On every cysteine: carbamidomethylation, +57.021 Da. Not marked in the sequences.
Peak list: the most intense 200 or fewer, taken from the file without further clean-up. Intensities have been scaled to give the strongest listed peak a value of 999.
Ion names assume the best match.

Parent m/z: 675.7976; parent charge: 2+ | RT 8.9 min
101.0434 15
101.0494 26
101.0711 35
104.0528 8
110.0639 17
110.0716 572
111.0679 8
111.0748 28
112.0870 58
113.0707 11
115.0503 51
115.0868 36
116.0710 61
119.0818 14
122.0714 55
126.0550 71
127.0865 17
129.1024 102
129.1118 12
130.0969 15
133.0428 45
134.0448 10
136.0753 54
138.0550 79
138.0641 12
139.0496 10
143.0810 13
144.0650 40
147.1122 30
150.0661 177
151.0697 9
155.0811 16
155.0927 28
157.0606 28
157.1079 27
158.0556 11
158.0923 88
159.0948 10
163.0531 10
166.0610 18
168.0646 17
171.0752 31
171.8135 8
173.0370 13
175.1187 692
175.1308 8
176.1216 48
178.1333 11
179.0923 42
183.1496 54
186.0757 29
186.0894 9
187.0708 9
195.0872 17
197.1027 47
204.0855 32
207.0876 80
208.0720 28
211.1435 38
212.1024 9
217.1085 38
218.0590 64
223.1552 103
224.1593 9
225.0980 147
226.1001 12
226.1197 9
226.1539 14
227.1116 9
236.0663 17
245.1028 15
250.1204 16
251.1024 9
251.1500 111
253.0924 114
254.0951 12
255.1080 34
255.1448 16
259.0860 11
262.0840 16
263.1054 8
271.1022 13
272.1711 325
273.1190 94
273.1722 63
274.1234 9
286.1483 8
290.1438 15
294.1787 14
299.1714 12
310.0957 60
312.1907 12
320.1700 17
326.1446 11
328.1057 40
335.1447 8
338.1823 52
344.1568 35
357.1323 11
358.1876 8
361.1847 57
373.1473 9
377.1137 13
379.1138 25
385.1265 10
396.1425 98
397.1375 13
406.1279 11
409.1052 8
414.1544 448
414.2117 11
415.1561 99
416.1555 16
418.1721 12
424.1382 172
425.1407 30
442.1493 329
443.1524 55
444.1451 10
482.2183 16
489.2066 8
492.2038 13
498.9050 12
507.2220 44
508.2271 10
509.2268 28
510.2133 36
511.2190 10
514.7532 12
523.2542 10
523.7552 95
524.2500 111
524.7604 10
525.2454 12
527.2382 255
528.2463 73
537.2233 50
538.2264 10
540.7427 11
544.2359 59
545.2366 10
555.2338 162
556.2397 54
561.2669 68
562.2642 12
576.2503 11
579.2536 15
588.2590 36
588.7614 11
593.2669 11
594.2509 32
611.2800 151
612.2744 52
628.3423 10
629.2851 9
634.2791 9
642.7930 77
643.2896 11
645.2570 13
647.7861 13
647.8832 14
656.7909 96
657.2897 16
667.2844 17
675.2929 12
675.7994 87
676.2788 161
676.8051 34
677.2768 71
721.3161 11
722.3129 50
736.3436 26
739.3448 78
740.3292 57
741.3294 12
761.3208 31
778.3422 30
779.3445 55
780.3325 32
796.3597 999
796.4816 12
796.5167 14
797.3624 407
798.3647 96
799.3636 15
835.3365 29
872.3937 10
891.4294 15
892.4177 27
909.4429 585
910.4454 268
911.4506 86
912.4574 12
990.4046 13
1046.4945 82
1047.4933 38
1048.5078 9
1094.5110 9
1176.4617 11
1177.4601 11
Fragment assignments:
ion	m/z
y1 +R	175.1187
y2 +D	290.1438
y3 +A	361.1847
y4 +Y	524.2500
y5 +S	611.2800
y6 +Q	739.3448
y7 +G	796.3597
y8 +L	909.4429
y9 +H	1046.4945
y9^2	523.7552
b2 +GC	218.0590
b4 +SH	442.1493
b5 +L	555.2338
b7 +GQ	740.3292
b9 +SY	990.4046
b11 +AD	1176.4617
y1-H2O	157.1079
y1-NH3	158.0923
y2-NH3	273.1190
y3-NH3	344.1568
y4-NH3	507.2220
y5-H2O	593.2669
y6-H2O	721.3161
y7-H2O	778.3422
y7-NH3	779.3445
y8-H2O	891.4294
y8-NH3	892.4177
y9-H2O^2	514.7532
b4-H2O	424.1382
b5-H2O	537.2233
b6-H2O	594.2509
b7-H2O	722.3129
a4	414.1544
a5	527.2382
prec-NH3^2	667.2844
prec^2	675.7994
GQ internal	186.0894
AD internal	187.0708
SH-CO internal	197.1027
SH-H2O internal	207.0876
HL-CO internal	223.1552
SH internal	225.0980
SY internal	251.1024
HL internal	251.1500
LGQ internal	299.1714
SHL-H2O internal	320.1700
SHL internal	338.1823
CSH internal	385.1265
immonium Q	101.0711
immonium H	110.0716
immonium R-NH3	112.0870
immonium C(cam)	133.0428
immonium Y	136.0753
immonium H iso1	111.0748
immonium C(cam) iso1	134.0448
y1-NH3 iso1	159.0948
y1 iso1	176.1216
HL-CO internal iso1	224.1593
SH internal iso1	226.1001
y2-NH3 iso1	274.1234
a4 iso1	415.1561
a4 iso2	416.1555
b4-H2O iso1	425.1407
b4 iso1	443.1524
y4-NH3 iso1	508.2271
a5 iso1	528.2463
b5-H2O iso1	538.2264
b5 iso1	556.2397
b7 iso1	741.3294
y7 iso1	797.3624
y7 iso2	798.3647
y7 iso3	799.3636
y8 iso1	910.4454
y8 iso2	911.4506
y8 iso3	912.4574
y9 iso1	1047.4933
b11 iso1	1177.4601
Likeliest peptide: GCSHLGQSYADR, near certain
Modifications: only the fixed ones; Monoisotopic mass: 1349.5782 Da; Matched intensity: 68%; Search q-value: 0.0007; Source protein: Collagen alpha-1(III) chain (COL3A1, P02461); Residues: 31-42; Species: Homo sapiens; Observed mass: 1349.581 Da; Termini: one end was not made by the enzyme

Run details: Sample origin: Homo sapiens. The peptides result from digestion with trypsin. Acquisition: HCD on Q Exactive.